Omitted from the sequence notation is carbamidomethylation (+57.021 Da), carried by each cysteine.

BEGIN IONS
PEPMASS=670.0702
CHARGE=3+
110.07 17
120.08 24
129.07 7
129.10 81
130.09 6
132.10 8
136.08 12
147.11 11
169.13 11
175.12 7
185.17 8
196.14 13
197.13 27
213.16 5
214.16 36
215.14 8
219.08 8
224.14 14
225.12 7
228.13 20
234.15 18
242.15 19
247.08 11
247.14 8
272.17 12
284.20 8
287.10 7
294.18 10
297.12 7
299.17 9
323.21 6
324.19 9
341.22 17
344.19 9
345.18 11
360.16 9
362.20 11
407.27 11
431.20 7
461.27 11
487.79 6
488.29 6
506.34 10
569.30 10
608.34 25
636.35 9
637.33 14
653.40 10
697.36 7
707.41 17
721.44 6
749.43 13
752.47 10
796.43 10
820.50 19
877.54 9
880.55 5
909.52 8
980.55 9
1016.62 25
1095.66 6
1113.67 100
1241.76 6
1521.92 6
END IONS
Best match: QLVQQGLKPPVLVFVQSK
Conf.: 99%
Mods: none
Elemental formula: C94H158N24O24
Error: +0.3 ppm
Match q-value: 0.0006
Observed mass: 2007.189 Da
Stretches of unproven order: Q1-L2, Q4-L7, P10-V11
Ions assigned: Imm-F (120.08) | y1-H2O (129.10) | y1-NH3 (130.09) | y1 (147.11) | internal PV-CO (169.13) | internal LV-CO (185.17) | internal PV (197.13) | internal LV (213.16) | a2 (214.16) | b2-H2O (224.14) | b2-NH3 (225.12) | internal VQ (228.13) | y2 (234.15) | b2 (242.15) | internal VF (247.14) | internal PPV (294.18) | internal QGL (299.17) | b3-H2O (323.21) | b3-NH3 (324.19) | b3 (341.22) | y3-H2O (344.19) | y3-NH3 (345.18) | y3 (362.20) | internal PPVL (407.27) | y4 (461.27) | b9-H2O^2 (487.79) | b9-NH3^2 (488.29) | internal PPVLV (506.34) | y5 (608.34) | b6-H2O (636.35) | b6-NH3 (637.33) | internal PPVLVF (653.40) | y6 (707.41) | b7-H2O (749.43) | y7 (820.50) | y9 (1016.62) | y10-H2O (1095.66) | y10 (1113.67) | y11 (1241.76) | y14-H2O (1521.92)

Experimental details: Organisms in this study: Spodoptera frugiperda and Trichoplusia ni. Recorded for this sample: strain: Sf21; material: cells; extract: tryptic peptides, high pH reversed-phase prefractionated; method: MaxQuant Andromeda peak list, HCD FTMS. The proteins underwent trypsin digestion. Multiply charged fragments may be listed at their singly charged m/z, since the data were charge-deconvoluted.